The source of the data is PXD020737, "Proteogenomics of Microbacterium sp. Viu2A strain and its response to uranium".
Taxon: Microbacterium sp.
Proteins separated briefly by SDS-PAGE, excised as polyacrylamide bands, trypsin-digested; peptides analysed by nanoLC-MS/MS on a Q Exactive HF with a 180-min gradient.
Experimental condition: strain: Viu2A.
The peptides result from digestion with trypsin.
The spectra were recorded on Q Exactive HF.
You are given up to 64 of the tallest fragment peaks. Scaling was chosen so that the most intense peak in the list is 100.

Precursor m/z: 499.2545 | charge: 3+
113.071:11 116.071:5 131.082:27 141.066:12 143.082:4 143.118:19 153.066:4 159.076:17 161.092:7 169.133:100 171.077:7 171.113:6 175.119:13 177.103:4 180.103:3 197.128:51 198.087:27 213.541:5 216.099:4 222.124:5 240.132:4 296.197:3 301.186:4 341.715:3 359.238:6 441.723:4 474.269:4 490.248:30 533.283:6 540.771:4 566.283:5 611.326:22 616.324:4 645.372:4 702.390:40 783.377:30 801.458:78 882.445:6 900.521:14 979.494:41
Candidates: {"GTGLSTPVGDHDLAR": "confident"}
Chemical formula: C62H102N20O23; Theoretical neutral mass: 1494.7427 Da; Precursor mass error: -0.7 ppm; Bond coverage: 10 of 14; Precursor neutral mass: 1494.742 Da
Peak assignments: 131.082 a2 | 141.066 b2-H2O | 159.076 b2 | 175.119 y1 | 198.087 b3-H2O | 216.099 b3 | 359.238 y3 | 441.723 y8++ | 474.269 y4 | 490.248 y9++ | 540.771 y10++ | 611.326 y5 | 783.377 y7 | 882.445 y8 | 979.494 y9